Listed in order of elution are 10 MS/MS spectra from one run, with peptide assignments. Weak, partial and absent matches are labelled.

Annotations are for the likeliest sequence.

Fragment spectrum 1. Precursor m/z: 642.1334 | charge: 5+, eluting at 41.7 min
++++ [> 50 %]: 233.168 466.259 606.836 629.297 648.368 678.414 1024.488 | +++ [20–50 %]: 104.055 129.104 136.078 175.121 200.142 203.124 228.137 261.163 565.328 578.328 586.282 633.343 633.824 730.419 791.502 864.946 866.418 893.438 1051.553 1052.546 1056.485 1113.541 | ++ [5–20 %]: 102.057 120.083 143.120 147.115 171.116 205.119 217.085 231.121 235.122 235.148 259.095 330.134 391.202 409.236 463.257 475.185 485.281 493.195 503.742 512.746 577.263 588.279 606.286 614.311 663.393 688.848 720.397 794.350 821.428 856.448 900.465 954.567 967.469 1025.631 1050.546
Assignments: [(147.115, "y1 +K"), (578.328, "y10 2+"), (606.836, "y11 2+ +G"), (720.397, "y13 2+ +NI"), (821.428, "y15 2+ +DS"), (864.946, "y16 2+ +S"), (900.465, "y17 2+ +A"), (730.419, "b7"), (129.104, "y1-H2O"), (102.057, "imm E"), (104.055, "imm M"), (136.078, "imm Y")]
Possible peptides:
* IKVTSSNIESSEMASDSNIGPYSHLRPASK via the M+1 peak [highly likely, 90%]

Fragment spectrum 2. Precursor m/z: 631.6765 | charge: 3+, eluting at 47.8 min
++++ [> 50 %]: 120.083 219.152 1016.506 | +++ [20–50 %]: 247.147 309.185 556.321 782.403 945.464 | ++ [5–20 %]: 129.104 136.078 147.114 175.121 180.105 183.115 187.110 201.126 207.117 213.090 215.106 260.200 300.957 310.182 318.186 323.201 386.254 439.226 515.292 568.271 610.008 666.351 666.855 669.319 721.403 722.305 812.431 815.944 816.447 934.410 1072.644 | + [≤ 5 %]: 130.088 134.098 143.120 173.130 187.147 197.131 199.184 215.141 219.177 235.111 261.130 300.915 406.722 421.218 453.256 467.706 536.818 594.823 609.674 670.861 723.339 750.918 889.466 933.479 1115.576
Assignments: [(147.114, "y1 +K"), (260.200, "y2 +L"), (1072.644, "y10"), (536.818, "y10 2+"), (815.944, "y15 2+"), (889.466, "y16 2+ +M[+15.9949]"), (261.130, "b2 +LM[+15.9949]"), (129.104, "y1-H2O"), (130.088, "y1-NH3"), (197.131, "b2-CH4SO"), (609.674, "p-CH4SO 3+"), (610.008, "p-CH4SO 3+ M+1"), (816.447, "y15 2+ M+1")]
Possible peptides:
* LM[+15.9949]DDTQVSIDKVQAALK via the M+2 peak [about even, 60%]

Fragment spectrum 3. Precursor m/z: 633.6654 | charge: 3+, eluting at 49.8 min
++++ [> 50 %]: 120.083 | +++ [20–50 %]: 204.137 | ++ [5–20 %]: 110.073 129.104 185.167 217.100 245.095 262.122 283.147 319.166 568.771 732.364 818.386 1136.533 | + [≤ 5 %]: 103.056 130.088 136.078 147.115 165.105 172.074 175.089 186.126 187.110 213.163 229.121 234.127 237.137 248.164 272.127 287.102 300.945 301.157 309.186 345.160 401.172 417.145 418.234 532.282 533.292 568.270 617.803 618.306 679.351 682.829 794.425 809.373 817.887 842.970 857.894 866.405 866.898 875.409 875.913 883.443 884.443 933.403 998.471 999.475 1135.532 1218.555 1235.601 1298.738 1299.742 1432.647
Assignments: [(147.115, "y1 +K"), (248.164, "y2 +T"), (533.292, "y5 +GID"), (794.425, "y15 2+"), (130.088, "y1-NH3"), (283.147, "a2"), (120.083, "imm F"), (136.078, "imm Y")]
Possible peptides:
* FYDVDQGAIKIDGIDTK via the M+1 peak [about even, 40%]

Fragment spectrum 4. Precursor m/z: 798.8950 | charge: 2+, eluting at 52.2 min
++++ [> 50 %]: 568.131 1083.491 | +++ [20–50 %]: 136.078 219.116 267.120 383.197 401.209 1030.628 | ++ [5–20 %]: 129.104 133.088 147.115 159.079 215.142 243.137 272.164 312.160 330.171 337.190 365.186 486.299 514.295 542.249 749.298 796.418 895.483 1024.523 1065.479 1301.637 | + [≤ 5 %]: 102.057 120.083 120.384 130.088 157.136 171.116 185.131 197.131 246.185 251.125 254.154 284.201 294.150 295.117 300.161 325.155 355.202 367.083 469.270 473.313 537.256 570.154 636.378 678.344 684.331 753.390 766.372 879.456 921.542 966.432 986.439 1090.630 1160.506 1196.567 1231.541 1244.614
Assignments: [(147.115, "y1 +K"), (246.185, "y2 +V"), (295.117, "b2 +YM"), (129.104, "y1-H2O"), (130.088, "y1-NH3"), (879.456, "y7-NH3"), (267.120, "a2"), (136.078, "imm Y")]
Possible peptides:
* YMGGYKVC[+57.0215]YDLVK via the M+1 peak [less likely, 35%]

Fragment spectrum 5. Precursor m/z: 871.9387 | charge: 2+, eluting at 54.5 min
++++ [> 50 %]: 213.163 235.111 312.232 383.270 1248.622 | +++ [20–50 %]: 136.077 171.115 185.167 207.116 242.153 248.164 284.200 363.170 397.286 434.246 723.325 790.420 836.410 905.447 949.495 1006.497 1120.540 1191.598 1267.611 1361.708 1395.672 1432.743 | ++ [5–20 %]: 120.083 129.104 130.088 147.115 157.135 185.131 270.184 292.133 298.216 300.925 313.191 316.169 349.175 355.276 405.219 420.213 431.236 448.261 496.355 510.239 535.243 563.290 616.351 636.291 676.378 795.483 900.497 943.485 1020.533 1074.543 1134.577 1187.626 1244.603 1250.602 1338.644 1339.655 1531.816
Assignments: [(147.115, "y1 +K"), (248.164, "y2 +T"), (434.246, "y3 +W"), (563.290, "y4 +E"), (676.378, "y5 +L"), (790.420, "y6 +N"), (905.447, "y7 +N[+0.9840]"), (1006.497, "y8 +T"), (1120.540, "y9 +N"), (1267.611, "y10 +F"), (1338.644, "y11 +A"), (1395.672, "y12 +G"), (235.111, "b2 +YA"), (405.219, "b4 +IG"), (129.104, "y1-H2O"), (130.088, "y1-NH3"), (207.116, "a2"), (242.153, "int AIG"), (313.191, "int AIGA"), (363.170, "int FNT"), (120.083, "imm F"), (136.077, "imm Y"), (1339.655, "y11 M+1")]
Possible peptides:
* YAIGAFNTN[+0.9840]NLEWTK [highly likely, 95%]

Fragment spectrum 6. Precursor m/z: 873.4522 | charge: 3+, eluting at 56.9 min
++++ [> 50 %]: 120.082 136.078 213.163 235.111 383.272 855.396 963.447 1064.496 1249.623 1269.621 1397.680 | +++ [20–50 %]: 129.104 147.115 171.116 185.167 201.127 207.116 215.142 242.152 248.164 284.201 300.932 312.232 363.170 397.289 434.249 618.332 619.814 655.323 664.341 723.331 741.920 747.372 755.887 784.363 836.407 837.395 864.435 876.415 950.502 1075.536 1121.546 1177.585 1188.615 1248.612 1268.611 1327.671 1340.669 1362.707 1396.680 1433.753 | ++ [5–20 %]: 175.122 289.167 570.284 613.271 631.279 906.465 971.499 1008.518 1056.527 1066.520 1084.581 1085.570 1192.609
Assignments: [(175.122, "y1 +R"), (289.167, "y2 +N"), (618.332, "y5 +TEV"), (747.372, "y6 +E"), (876.415, "y7 +E"), (963.447, "y8 +S"), (1064.496, "y9 +T"), (1177.585, "y10 +I"), (1056.527, "b9"), (1327.671, "b12 +TVA"), (664.341, "b12 2+"), (363.170, "b6-H2O 2+"), (570.284, "b10-H2O 2+"), (619.814, "b11-H2O 2+"), (655.323, "b12-H2O 2+"), (284.201, "int VAI"), (397.289, "int VAII"), (120.082, "imm F")]
Possible peptides:
* IFETDHEAITVAIITSEETEVNR via the M+1 peak [highly likely, 90%]

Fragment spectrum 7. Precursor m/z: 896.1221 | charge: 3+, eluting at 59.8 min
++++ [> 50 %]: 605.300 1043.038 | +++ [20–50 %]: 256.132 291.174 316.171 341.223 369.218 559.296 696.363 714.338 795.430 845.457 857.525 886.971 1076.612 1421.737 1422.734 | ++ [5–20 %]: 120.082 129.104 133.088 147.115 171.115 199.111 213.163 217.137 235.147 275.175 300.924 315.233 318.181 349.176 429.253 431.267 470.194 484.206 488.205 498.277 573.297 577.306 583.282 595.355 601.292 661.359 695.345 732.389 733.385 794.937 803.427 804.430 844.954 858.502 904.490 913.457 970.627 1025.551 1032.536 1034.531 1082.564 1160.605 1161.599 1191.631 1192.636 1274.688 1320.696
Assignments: [(147.115, "y1 +K"), (318.181, "y3 +GN"), (431.267, "y4 +I"), (661.359, "y6 +TE"), (1025.551, "y9 +NIH"), (886.971, "y16 2+"), (1043.038, "y20 2+"), (488.205, "b5"), (601.292, "b6 +L"), (129.104, "y1-H2O"), (1034.531, "y20-NH3 2+"), (470.194, "b5-H2O"), (583.282, "b6-H2O"), (573.297, "a6"), (120.082, "imm F")]
Possible peptides:
* GDVSELPSGAGPLDFAFNIHTEIGNK via the M+1 peak [highly likely, 90%]

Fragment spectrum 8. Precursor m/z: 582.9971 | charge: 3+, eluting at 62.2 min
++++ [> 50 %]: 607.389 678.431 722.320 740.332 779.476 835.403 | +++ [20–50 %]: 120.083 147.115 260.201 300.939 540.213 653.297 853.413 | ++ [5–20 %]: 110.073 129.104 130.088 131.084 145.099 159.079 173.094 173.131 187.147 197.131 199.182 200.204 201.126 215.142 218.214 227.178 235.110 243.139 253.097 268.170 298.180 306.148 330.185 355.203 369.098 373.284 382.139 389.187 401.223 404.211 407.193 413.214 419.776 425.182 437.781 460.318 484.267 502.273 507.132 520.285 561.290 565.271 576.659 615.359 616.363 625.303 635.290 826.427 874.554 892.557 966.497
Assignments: [(147.115, "y1 +K"), (260.201, "y2 +I"), (373.284, "y3 +I"), (187.147, "y3 2+"), (460.318, "y4 +S"), (607.389, "y5 +F"), (678.431, "y6 +A"), (779.476, "y7 +T"), (892.557, "y8 +L"), (159.079, "b2 +SA"), (425.182, "b4 +EH"), (540.213, "b5 +D"), (653.297, "b6 +I"), (740.332, "b7 +S"), (853.413, "b8 +I"), (966.497, "b9 +L"), (129.104, "y1-H2O"), (130.088, "y1-NH3"), (874.554, "y8-H2O"), (437.781, "y8-H2O 2+"), (635.290, "b6-H2O"), (722.320, "b7-H2O"), (835.403, "b8-H2O"), (131.084, "a2"), (625.303, "a6"), (576.659, "p-NH3 3+"), (145.099, "int TA-CO"), (173.094, "int TA"), (173.131, "int IS-CO"), (197.131, "int LT-H2O"), (199.182, "int IL-CO"), (201.126, "int IS"), (215.142, "int LT"), (227.178, "int IL"), (235.110, "int FS"), (253.097, "int HD"), (306.148, "int AFS"), (382.139, "int EHD"), (110.073, "imm H"), (120.083, "imm F")]
Possible peptides:
* SAEHDISILTAFSIIK via the M+2 peak [almost certain, 99%]

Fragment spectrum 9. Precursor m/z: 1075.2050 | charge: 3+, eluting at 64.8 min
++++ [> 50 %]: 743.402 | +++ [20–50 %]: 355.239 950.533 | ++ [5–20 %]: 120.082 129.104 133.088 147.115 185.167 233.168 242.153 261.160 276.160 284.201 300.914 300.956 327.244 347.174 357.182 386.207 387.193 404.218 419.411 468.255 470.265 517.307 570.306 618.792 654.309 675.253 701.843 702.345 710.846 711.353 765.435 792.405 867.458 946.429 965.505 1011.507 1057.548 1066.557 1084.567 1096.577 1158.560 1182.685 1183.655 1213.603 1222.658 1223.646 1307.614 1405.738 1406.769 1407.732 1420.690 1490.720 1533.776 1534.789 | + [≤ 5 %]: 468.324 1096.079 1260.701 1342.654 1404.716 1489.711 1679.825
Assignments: [(147.115, "y1 +K"), (276.160, "y2 +E"), (404.218, "y3 +Q"), (517.307, "y4 +I"), (743.402, "y6 +PE"), (1490.720, "y12"), (261.160, "b2 +FL"), (618.792, "b10 2+"), (1307.614, "b11 +A"), (654.309, "b11 2+"), (1420.690, "b12 +L"), (710.846, "b12 2+"), (1533.776, "b13 +I"), (129.104, "y1-H2O"), (386.207, "y3-H2O"), (387.193, "y3-NH3"), (702.345, "b6-NH3"), (701.843, "b12-H2O 2+"), (233.168, "a2"), (242.153, "int LQ"), (347.174, "int QAF"), (355.239, "int LIQ"), (357.182, "int LQD"), (468.255, "int PEIQ"), (120.082, "imm F"), (711.353, "b12 2+ M+1"), (1534.789, "b13 M+1")]
Possible peptides:
* FLQDSKEC[+57.0215]VEALIQAFEENDIPEIQEK via the M+1 peak [highly likely, 90%]

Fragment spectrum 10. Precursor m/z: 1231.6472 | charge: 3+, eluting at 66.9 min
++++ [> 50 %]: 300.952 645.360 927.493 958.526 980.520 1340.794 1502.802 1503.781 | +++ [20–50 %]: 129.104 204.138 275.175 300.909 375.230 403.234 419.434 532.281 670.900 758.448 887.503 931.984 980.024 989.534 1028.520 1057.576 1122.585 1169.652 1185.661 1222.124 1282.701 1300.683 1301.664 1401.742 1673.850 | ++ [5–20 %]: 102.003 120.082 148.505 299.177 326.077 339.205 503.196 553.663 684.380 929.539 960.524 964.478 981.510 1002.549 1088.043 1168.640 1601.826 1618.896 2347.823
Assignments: [(204.138, "y2 +GK"), (275.175, "y3 +A"), (403.234, "y4 +Q"), (532.281, "y5 +E"), (645.360, "y6 +L"), (758.448, "y7 +I"), (887.503, "y8 +E"), (958.526, "y9 +A"), (1057.576, "y10 +V"), (1185.661, "y11 +Q"), (1300.683, "y12 +D"), (1401.742, "y13 +T"), (1502.802, "y14 +T"), (1601.826, "y15 +V"), (1088.043, "y21 2+"), (927.493, "b8"), (1168.640, "b10 +QL"), (1282.701, "b11 +N"), (129.104, "y1-H2O"), (339.205, "int PQL"), (120.082, "imm F"), (1169.652, "b10 M+1")]
Possible peptides:
* KSPQLEMIQLNSFGC[+57.0215]GLDAVTTDQVAEILEQAGK via the M+2 peak [highly likely, 90%]

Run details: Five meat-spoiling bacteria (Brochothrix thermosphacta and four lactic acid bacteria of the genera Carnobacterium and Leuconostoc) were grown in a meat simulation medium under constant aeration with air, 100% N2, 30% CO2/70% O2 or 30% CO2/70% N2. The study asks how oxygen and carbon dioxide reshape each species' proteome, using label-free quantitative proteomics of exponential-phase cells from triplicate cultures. Sample conditions: material: bacterial cells; medium: meat simulation medium; time: exponential growth phase. Protease: trypsin. The peptide ions were fragmented by HCD; the mass spectrometer was Q Exactive HF-X.